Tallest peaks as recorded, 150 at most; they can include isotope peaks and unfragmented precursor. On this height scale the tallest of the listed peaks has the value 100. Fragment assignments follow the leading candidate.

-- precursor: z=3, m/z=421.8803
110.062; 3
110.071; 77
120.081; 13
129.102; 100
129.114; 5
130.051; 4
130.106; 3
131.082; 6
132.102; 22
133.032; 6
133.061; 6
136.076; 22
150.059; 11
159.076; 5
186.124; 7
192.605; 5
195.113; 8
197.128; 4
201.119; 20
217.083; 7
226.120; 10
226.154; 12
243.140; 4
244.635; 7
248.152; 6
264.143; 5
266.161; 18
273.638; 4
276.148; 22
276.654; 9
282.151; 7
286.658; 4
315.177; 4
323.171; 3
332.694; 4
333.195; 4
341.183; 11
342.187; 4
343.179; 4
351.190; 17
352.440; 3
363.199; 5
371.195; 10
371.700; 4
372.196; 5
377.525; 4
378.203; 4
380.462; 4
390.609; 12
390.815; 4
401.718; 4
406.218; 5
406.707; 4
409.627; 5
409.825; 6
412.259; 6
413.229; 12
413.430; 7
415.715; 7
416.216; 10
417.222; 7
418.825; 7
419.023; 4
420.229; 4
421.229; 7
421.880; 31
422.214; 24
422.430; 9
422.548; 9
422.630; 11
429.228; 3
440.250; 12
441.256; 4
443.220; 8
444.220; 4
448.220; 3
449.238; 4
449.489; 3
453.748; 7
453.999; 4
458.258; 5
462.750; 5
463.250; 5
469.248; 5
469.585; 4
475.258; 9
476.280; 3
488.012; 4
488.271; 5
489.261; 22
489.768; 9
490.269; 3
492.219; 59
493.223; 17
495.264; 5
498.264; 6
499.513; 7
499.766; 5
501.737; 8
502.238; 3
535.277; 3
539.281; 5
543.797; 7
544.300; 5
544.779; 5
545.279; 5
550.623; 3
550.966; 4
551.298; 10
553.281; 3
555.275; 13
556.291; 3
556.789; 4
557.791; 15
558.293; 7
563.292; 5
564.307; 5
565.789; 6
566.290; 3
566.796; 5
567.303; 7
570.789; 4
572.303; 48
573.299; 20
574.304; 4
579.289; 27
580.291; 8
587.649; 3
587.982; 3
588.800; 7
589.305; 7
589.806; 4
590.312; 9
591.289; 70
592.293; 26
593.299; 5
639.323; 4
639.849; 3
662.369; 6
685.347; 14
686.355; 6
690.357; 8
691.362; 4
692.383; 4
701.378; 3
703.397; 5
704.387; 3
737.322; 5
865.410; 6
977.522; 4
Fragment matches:
150.059  y1 +M
443.220  y3 +RH
685.347  y5 +LE
343.179  y5 2+
553.281  y8 2+ +RTY
588.800  y9 2+ +A
159.076  b2 +SA
315.177  b3 +R
579.289  b5 +TY
692.383  b6 +L
977.522  b8 +ER
489.261  b8 2+
557.791  b9 2+ +H
544.779  y8-NH3 2+
131.082  a2
551.298  a5
421.880  precursor 3+
378.203  int(TYL)
110.071  H immonium
129.114  R immonium
136.076  Y immonium
422.214  precursor 3+ iso1
422.548  precursor 3+ iso2
444.220  y3 iso1
545.279  y8-NH3 2+ iso1
558.293  b9 2+ iso1
580.291  b5 iso1
589.305  y9 2+ iso1
589.806  y9 2+ iso2
686.355  y5 iso1
First choice: SARTYLERHM (99%)
PTMs: none
Chemical formula: C53H86N18O16S
Error: +0.1 ppm
Backbone bonds with an ion: 8 of 9
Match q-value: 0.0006
Protein's organism: Homo sapiens
Residues whose order the peaks leave open: T4-Y5
Further peaks fit a co-eluting peptide: YRGDVVPKDVN/3 at m/z 421.22, with y1 133.061, b4 492.219, y5 572.303, b5 591.289, b6 690.357

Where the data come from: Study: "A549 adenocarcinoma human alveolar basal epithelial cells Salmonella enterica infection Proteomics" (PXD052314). The study's record names Escherichia coli and Homo sapiens. No protease step here; the peptides were measured undigested. The fragmentation method was HCD, and the measurements were made on Orbitrap Exploris 480.